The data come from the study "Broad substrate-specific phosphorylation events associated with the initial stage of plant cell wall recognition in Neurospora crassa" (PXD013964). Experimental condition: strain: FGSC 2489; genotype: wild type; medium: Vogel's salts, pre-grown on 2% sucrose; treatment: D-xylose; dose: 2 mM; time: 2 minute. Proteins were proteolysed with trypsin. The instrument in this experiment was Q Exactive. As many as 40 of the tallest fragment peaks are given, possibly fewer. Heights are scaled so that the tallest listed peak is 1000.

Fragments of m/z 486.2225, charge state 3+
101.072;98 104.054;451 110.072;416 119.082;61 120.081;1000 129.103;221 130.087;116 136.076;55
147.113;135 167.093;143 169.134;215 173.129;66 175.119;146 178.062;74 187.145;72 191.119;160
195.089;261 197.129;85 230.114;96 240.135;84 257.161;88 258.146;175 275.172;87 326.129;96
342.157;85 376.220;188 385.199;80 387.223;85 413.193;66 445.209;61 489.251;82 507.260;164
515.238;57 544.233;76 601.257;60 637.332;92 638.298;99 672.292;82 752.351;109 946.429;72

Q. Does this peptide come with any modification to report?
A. None to report.

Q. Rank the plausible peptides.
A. AFGHMAGFMMTQK 99%

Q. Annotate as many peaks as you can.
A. y1 = 147.113 | y2 = 275.172 | y3 = 376.220 | y4 = 507.260 | y5 = 638.298 | b4 = 413.193 | b5 = 544.233 | b7 = 672.292 | y1-H2O = 129.103 | y1-NH3 = 130.087 | y2-H2O = 257.161 | y2-NH3 = 258.146 | y4-H2O = 489.251 | a2 = 191.119 | a4 = 385.199 | int(GH-CO) = 167.093 | int(GH) = 195.089 | int(TQ) = 230.114 | int(GHM) = 326.129 | int(FGH) = 342.157 | imm(Q) = 101.072 | imm(M) = 104.054 | imm(H) = 110.072 | imm(F) = 120.081

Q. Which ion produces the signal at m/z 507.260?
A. The peak at m/z 507.260 is assigned to y4, which represents the last 4 residues (MTQK), charge 1+.

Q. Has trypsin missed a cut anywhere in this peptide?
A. No, none.